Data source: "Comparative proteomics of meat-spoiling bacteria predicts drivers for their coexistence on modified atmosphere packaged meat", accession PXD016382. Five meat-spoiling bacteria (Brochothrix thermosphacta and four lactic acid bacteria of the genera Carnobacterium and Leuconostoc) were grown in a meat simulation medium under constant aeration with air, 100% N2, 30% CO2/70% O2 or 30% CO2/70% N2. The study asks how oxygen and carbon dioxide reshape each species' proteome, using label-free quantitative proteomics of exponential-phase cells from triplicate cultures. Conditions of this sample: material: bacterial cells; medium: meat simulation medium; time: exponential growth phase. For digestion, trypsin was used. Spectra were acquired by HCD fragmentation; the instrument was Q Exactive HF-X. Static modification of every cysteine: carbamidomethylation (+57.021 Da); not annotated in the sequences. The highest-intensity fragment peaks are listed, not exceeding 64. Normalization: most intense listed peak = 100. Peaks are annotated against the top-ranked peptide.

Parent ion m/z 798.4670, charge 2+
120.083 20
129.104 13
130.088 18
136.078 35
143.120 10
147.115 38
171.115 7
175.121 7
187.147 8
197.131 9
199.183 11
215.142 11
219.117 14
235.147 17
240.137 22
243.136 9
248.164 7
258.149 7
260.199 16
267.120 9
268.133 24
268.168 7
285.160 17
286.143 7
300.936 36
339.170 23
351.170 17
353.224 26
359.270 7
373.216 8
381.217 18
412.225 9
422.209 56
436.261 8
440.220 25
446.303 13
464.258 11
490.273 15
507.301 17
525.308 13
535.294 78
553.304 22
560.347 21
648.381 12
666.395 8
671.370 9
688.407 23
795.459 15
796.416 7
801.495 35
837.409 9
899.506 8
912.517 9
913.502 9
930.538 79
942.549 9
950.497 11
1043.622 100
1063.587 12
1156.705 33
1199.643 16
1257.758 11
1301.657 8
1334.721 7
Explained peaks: y1 +K (147.115), y2 +I (260.199), y3 +V (359.270), y4 +S (446.303), y5 +N (560.347), y6 +Q (688.407), y7 +L (801.495), y8 +E (930.538), y9 +I (1043.622), y10 +L (1156.705), y11 +T (1257.758), b3 +N[Ammonia-loss]GI (268.133), b4 +A (339.170), b5 +T (440.220), b6 +L (553.304), b7 +I (666.395), y1-H2O (129.104), y1-NH3 (130.088), y8-NH3 (913.502), b5-H2O (422.209), b6-H2O (535.294), b7-H2O (648.381), a3 (240.137), a5 (412.225), a6 (525.308), internal GI-CO (143.120), internal GI (171.115), internal TL-CO (187.147), internal TL-H2O (197.131), internal TL (215.142), internal IE (243.136)
Sequences that fit:
- N[Ammonia-loss]GIATLIELQNSVIK | about even
Precursor neutral mass: 1594.919 Da